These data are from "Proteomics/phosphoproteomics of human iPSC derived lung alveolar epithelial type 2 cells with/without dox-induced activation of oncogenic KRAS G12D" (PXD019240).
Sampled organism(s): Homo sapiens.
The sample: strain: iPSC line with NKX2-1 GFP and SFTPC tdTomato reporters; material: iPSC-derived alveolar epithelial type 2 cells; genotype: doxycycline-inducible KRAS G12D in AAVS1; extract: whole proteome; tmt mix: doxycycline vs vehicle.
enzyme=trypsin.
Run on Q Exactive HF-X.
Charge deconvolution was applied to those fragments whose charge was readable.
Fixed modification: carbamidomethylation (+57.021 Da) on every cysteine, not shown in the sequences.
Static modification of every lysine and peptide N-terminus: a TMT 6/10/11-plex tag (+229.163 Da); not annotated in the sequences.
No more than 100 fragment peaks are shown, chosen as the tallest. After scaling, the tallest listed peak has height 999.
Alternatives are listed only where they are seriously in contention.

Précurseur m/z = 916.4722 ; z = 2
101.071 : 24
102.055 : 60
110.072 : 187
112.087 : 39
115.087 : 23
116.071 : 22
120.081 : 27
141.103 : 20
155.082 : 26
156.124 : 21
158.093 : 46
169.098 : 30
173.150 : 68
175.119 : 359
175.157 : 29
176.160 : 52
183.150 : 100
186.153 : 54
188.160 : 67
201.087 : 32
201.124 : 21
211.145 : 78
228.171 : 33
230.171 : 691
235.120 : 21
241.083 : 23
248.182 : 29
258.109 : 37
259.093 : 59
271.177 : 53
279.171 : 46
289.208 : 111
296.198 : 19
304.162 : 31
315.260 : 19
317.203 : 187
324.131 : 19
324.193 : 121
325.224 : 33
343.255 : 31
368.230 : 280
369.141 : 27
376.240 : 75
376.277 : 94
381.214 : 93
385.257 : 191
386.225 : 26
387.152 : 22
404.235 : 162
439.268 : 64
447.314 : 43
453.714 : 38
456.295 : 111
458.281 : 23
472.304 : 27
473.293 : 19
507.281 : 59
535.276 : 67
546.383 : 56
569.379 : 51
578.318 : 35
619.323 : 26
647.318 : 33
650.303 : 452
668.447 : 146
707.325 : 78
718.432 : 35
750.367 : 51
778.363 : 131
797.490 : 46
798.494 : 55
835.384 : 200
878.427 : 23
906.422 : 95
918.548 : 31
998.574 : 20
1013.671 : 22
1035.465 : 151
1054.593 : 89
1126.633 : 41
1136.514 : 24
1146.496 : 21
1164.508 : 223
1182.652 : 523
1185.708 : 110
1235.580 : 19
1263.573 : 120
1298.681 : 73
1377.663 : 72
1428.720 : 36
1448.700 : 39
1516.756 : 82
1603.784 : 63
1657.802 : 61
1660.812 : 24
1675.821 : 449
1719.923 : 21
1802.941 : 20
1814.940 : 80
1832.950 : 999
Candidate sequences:
- SSMDGAGAEEVLAPLR (firm)
PTMs: only the fixed ones
Formula: C74[13C]4H131N20[15N]O27S
Theoretical neutral mass: 1830.9349 Da
Error: -2.7 ppm
Intensity explained: 59%
Cleavages seen: 14 of 15
Stretches of unproven order: P14-L15
Annotated peaks:
intact tag: 230.17
y12: 1182.65
b4: 650.30
y1: 175.12
y3-NH3: 368.23
b10: 1164.51
b7: 835.38
y3: 385.26
b1: 317.20
b2: 404.24
b9: 1035.47
y6: 668.45
b6: 778.36
b11: 1263.57
y4: 456.30
a1: 289.21
internal PL-CO: 183.15
b8: 906.42
y10: 1054.59
internal PL: 211.15
b5: 707.33
a2: 376.24
b3: 535.28
y4-NH3: 439.27
E immonium: 102.06
internal EE: 259.09
a3: 507.28
y2-NH3: 271.18
y5: 569.38
a6: 750.37
y7: 797.49
y1-NH3: 158.09
R-NH3 immonium: 112.09
internal GAE: 258.11
y14: 1428.72
internal AE: 201.09
internal AP: 169.10
b2-H2O: 386.23
a10: 1136.51
a8: 878.43
internal EE-H2O: 241.08
internal GAEE: 387.15
b10-H2O: 1146.50
internal AP-CO: 141.10
a11: 1235.58